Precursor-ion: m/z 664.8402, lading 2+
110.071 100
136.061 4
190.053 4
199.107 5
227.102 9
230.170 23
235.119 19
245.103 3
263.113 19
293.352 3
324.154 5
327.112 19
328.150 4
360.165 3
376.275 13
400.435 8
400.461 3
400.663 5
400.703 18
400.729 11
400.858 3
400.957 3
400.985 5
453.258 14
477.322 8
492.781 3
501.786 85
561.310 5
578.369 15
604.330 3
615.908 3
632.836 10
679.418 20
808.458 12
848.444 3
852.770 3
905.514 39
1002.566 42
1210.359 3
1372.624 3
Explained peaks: 110.071 is imm H, 501.786 is y_7²⁺, 1002.566 is y_7, 905.514 is y_6, 230.170 is intact tag, 679.418 is y_4, 327.112 is b_2, 263.113 is b_2-CH4SO, 235.119 is internal HP, 578.369 is y_3, 453.258 is y_6²⁺, 376.275 is y_1, 808.458 is y_5, 632.836 is precursor-CH4SO²⁺, 227.102 is internal PE, 477.322 is y_2, 561.310 is y_8-H2O²⁺, 199.107 is internal PE-CO, 324.154 is internal PPE, 190.053 is b_1, 328.150 is internal PET, 360.165 is b_3-CH4SO, 492.781 is y_7-H2O²⁺
Top candidate: [Acetyl]-M[Oxidation]HPPETTTK[TMT6plex]
Certainty: 99%
Calculated mass: 1327.6645 Da | Intensity explained: 85% | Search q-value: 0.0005 | Protein's organism: Rattus norvegicus

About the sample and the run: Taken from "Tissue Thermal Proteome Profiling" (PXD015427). Material from Rattus norvegicus was analysed. Protease for the digest: trypsin. Fragmentation was carried out by HCD, with Q Exactive as the instrument.